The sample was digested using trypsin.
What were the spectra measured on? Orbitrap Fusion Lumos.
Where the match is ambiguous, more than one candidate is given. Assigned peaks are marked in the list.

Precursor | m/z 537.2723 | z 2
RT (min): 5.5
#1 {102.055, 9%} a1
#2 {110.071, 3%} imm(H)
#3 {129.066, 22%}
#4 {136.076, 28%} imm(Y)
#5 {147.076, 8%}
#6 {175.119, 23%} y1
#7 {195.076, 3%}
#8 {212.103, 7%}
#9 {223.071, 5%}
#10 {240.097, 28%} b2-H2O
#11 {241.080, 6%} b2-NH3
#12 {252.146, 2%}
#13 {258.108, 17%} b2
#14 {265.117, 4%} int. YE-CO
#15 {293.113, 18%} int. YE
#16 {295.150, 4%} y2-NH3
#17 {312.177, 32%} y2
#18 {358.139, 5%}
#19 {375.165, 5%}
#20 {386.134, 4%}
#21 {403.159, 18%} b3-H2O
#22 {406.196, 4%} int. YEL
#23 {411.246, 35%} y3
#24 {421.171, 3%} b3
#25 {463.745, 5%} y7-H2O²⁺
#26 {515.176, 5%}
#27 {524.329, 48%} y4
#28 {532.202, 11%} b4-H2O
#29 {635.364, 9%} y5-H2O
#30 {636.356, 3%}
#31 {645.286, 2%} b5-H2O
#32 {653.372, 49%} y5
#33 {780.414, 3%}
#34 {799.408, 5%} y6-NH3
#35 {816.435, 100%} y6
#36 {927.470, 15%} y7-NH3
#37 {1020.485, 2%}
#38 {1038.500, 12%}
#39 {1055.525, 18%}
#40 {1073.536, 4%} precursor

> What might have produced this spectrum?
EQYELVHR
ID confidence: 0.99
Runners-up: none

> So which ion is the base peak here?
That's y6 at m/z 816.435, in other words the last 6 residues (YELVHR), charge 1+.

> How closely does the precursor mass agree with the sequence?
The deviation from the calculated m/z of 537.2724 is -0.1 ppm.